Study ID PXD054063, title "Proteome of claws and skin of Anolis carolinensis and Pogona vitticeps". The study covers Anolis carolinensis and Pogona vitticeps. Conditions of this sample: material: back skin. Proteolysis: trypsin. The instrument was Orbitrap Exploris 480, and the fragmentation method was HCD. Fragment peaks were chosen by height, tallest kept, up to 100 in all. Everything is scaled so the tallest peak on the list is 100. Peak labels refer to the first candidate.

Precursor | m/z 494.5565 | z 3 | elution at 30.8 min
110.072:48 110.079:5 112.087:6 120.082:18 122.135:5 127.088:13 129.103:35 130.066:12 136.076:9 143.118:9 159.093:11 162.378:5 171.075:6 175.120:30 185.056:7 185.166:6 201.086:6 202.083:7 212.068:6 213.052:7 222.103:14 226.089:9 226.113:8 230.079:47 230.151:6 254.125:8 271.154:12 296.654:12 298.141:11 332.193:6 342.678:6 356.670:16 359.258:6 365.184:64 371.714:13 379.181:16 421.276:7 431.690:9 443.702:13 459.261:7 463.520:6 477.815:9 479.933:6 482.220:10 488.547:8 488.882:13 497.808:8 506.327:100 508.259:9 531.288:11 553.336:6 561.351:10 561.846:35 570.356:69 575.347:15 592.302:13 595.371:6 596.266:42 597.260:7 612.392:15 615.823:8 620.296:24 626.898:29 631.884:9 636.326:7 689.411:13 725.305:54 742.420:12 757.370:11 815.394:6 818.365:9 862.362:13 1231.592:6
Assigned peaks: 175.120 y1 +R, 482.220 y3 +C(+57.02)F, 596.266 y4 +N, 725.305 y5 +E, 862.362 y6 +H, 431.690 y6++, 271.154 b2 +NR, 620.296 b4 +YW, 379.181 b5++ +H, 443.702 b6++ +E, 597.260 y8-H2O++, 254.125 b2-NH3, 592.302 a4, 488.547 p-H2O+++, 488.882 p-NH3+++, 110.072 H immonium, 112.087 R-NH3 immonium, 120.082 F immonium, 136.076 Y immonium, 159.093 W immonium
Peptide call: NRYWHENC(+57.02)FR, 99%
Modifications: carbamidomethylation on C8
Precursor mass error: +3.9 ppm
Explained intensity: 32%
Bond coverage: 6 of 9
Neutral mass: 1480.648 Da
Residues whose order the peaks leave open: N1-R2, Y3-W4, C8-F9